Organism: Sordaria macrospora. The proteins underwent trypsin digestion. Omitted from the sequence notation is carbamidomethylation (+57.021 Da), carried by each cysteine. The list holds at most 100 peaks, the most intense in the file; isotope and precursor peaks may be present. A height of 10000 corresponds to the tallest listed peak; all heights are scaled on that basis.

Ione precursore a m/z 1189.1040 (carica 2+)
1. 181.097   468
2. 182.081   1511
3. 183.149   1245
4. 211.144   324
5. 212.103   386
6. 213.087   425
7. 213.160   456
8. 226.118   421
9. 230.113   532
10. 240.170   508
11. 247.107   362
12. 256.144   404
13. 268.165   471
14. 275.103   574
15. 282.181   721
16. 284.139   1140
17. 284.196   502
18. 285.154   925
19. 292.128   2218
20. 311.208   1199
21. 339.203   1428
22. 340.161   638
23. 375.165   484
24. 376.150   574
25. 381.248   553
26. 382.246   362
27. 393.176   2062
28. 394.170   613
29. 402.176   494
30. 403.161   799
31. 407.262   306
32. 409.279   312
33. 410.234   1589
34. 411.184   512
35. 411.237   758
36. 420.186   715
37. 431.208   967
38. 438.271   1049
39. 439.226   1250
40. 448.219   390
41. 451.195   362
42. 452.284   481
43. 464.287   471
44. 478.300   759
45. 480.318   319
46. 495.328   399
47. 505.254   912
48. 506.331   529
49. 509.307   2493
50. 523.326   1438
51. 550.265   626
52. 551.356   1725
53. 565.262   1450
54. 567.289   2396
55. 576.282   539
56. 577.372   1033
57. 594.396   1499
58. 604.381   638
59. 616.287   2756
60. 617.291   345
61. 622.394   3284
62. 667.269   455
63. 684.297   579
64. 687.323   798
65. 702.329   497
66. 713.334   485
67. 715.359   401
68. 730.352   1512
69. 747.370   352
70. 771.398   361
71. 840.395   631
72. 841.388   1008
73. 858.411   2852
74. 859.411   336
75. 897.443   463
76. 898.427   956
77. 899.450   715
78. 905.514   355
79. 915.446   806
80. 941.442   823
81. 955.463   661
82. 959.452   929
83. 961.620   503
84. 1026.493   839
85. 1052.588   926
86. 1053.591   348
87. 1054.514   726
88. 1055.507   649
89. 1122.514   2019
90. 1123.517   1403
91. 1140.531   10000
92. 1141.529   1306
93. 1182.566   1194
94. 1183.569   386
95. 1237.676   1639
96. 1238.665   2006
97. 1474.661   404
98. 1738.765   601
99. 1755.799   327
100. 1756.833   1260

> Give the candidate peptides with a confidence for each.
1. VLAGPIAPWFGQPGQGVQYQTY (99%)

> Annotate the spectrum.
1140.53 (y10), 622.39 (b7), 858.41 (y7), 616.29 (internal PWFGQ), 567.29 (internal PGQGVQ), 393.18 (y3-H2O), 1122.51 (y10-H2O), 551.36 (b6), 1237.68 (b12), 182.08 (y1), 594.40 (a7), 339.20 (internal LAGP), 1123.52 (y10-H2O isotope), 1141.53 (y10 isotope), 439.23 (internal PGQGV), 438.27 (b5), 841.39 (y7-NH3), 431.21 (internal PWF), 1052.59 (b10), 285.15 (internal QGV), 282.18 (internal PIA), 420.19 (internal QYQ), 340.16 (internal GQPG), 604.38 (b7-H2O), 840.40 (y7-H2O), 1738.77 (y15-NH3), 684.30 (y5-H2O), 411.18 (y3), 284.20 (b3), 268.17 (internal GPI), 213.16 (b2), 226.12 (internal AGP), 448.22 (internal GVQY), 905.51 (b9), 1053.59 (b10 isotope), 617.29 (internal PWFGQ isotope), 859.41 (y7 isotope), 1755.80 (y15)

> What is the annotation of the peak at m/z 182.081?
Peak m/z 182.081 -> y1: the last residue (Y), charge 1+.